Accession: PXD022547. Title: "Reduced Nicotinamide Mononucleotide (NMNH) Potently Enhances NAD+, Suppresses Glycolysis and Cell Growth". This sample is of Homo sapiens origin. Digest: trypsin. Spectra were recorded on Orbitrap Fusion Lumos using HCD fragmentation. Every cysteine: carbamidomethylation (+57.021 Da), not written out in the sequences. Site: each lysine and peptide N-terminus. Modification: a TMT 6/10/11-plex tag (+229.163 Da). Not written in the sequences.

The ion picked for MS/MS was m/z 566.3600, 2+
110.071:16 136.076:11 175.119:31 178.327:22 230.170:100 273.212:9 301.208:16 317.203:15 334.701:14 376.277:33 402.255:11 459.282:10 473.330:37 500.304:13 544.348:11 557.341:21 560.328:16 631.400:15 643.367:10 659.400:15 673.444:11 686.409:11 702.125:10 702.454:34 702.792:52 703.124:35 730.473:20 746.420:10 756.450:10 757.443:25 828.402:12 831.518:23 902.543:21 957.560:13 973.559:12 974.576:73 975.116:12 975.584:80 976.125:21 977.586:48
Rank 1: SVGSVPK (0.90)
Monoisotopic mass: 1130.7065 Da; Error: -0.9 ppm; Intensity explained: 25%; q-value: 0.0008; Protein: Cytospin-A (SPECC1L, Q69YQ0); Protein positions: 7-13; Order not shown by the fragments: V2-S4
Interpreted peaks: {"230.170": "cleaved tag", "317.203": "b1", "376.277": "y1", "473.330": "y2", "560.328": "b4", "631.400": "a5", "659.400": "b5", "756.450": "b6"}